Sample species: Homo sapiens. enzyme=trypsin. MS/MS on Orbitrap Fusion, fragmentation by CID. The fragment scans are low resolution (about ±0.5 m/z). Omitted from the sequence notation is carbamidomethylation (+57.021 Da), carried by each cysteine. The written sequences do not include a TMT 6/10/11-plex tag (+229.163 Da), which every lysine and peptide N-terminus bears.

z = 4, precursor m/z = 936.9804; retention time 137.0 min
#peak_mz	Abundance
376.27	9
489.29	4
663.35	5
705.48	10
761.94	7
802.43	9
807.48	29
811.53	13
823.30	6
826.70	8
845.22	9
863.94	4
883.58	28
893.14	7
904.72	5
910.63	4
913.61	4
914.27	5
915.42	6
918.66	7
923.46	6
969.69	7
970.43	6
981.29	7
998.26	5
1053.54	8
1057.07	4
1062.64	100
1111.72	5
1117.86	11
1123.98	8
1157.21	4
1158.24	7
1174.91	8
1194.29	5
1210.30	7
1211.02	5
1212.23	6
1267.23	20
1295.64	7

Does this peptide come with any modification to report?
Negative.

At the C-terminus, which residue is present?
Lysine, K.

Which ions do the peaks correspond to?
| m/z | ion |
|---|---|
| 376.27 | y1 |
| 489.29 | y2 |
| 663.35 | y4 |
| 823.30 | y5 |
| 981.29 | y7 |
| 811.53 | y14 2+ |
| 705.48 | b11 2+ |
| 761.94 | b12 2+ |
| 826.70 | b13 2+ |
| 1062.64 | b18 2+ |
| 1174.91 | b20 2+ |
| 1267.23 | b22 2+ |
| 1295.64 | b23 2+ |
| 1053.54 | b18-H2O 2+ |

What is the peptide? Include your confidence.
{"VMSNLVEHNGVLESEAGQPQALGSSGTCSSLK": 0.99}

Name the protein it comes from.
Ribosomal RNA processing protein 1 homolog B (RRP1B, Q14684), residues 601 to 632.

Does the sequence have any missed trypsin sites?
It has none.